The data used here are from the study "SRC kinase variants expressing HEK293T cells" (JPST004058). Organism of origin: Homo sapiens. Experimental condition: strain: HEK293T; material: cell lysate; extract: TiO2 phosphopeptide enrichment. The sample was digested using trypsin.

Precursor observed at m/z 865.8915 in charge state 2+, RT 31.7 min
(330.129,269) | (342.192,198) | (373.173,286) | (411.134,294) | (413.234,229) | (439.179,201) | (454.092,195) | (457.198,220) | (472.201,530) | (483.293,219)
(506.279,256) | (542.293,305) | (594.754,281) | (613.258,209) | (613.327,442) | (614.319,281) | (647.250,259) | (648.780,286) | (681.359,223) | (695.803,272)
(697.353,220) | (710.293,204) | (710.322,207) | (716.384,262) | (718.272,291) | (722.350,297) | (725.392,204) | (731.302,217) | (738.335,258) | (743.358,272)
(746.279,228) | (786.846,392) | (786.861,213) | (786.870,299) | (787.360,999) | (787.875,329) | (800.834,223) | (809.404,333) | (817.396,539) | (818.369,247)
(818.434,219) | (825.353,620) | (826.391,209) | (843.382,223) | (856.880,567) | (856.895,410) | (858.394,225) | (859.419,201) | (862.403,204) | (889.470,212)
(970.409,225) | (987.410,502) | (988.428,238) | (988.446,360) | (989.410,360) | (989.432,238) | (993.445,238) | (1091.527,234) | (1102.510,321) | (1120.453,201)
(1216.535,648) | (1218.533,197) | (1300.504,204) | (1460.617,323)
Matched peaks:
- 710.322: y6
- 987.410: y8 +NY
- 413.234: b4
- 542.293: b5 +E
- 613.327: b6 +A
- 858.394: b8 +MN
- 483.293: y5-H3PO4
- 970.409: y8-NH3
- 1091.527: y10-H3PO4
- 1300.504: y11-H2O
- 800.834: y14-NH3++
- 856.880: precursor-H2O++
Possible peptides:
  IVEAEAMNYEGS[Phospho]PIK [high]
Elemental formula: C72H116N17O28PS
Monoisotopic mass: 1729.7634 Da
Error: +2.9 ppm
Cleavages seen: 6 of 14
From protein: Nucleophosmin (NPM1, P06748)
Residues: 59-73
Species: Homo sapiens
Precursor neutral mass: 1729.768 Da